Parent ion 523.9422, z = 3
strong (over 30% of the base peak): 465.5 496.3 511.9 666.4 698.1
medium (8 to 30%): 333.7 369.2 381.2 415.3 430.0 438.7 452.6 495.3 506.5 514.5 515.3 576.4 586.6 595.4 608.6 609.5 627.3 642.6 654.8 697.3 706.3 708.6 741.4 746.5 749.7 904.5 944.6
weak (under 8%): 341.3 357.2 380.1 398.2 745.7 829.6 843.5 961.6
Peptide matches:
  K(+8)LTFENYGLDPEK(+8): 99%
Mods: a heavy SILAC label on K1 and a heavy SILAC label on K13; Formula: C59[13C]12H108N12[15N]4O23; Monoisotopic mass: 1568.8057 Da; Error: -0.6 ppm; Explained intensity: 32%; Backbone bonds with an ion: 6 of 12; Organism: Staphylococcus aureus; Observed mass: 1568.805 Da
Annotated peaks: 666.4 y6, 496.3 y4, 741.4 b6, 452.6 b7^2, 381.2 y3, 333.7 y6^2, 415.3 y7^2, 627.3 b5, 708.6 b12^2 or y12-H2O^2, 595.4 b10^2, 904.5 b7, 961.6 b8

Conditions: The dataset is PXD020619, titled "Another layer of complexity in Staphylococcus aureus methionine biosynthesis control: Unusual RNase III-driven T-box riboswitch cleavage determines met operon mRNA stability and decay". Sample source (organism): Staphylococcus aureus subsp. aureus str. Newman. The sample: strain: Newman; material: cells; medium: chemically defined medium without methionine; treatment: methionine addition after methionine deprivation; dose: 10 mM methionine. For digestion, trypsin was used. MS2 resolution: low (0.5 m/z tolerance).